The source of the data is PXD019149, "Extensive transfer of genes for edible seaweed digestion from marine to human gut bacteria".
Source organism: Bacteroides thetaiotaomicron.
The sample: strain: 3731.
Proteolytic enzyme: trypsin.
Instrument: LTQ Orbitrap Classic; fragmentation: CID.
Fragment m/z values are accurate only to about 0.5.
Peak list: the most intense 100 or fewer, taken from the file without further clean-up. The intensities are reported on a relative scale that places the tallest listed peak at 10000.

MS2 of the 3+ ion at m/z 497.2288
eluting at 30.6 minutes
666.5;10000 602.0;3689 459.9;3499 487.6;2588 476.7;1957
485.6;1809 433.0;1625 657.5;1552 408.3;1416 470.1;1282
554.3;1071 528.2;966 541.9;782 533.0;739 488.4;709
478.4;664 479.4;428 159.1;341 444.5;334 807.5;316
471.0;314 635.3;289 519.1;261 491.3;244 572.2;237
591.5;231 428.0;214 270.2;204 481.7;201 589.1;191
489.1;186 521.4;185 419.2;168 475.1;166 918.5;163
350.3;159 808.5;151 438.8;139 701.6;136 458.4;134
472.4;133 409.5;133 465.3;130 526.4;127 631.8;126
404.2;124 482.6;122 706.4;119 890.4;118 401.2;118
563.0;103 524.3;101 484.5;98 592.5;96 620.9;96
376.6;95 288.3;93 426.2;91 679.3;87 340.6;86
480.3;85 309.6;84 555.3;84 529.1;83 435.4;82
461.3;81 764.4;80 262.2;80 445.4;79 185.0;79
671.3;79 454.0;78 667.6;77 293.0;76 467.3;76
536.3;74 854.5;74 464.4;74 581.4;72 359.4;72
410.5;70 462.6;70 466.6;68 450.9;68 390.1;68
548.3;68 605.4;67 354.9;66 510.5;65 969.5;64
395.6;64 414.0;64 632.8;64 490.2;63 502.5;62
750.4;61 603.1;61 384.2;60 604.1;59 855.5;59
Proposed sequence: GTEFHPGENIGM[+15.9949]GK (almost certain)
Modifications: oxidation on M12 | Calculated mass: 1488.6667 Da | Matched intensity: 66% | Protein match: Large ribosomal subunit protein bL27 (rpmA, Q89ZR3) | Protein positions: 42-55 | Protein's organism: Bacteroides thetaiotaomicron | Measured neutral mass: 1488.665 Da
Assignments:
m/z 159.1: b2
m/z 270.2: b3-H2O
m/z 408.3: y4
m/z 428.0: b8²⁺
m/z 459.9: y9²⁺
m/z 476.7: b9-NH3²⁺ or b9-H2O²⁺
m/z 478.4: y13³⁺
m/z 485.6: b9²⁺
m/z 491.3: precursor-H2O³⁺
m/z 528.2: y10²⁺
m/z 533.0: b10-H2O²⁺
m/z 541.9: b10²⁺
m/z 554.3: b5-H2O
m/z 555.3: b5-H2O 13C
m/z 572.2: b5
m/z 602.0: y11²⁺
m/z 635.3: y6
m/z 657.5: y12-H2O²⁺
m/z 666.5: y12²⁺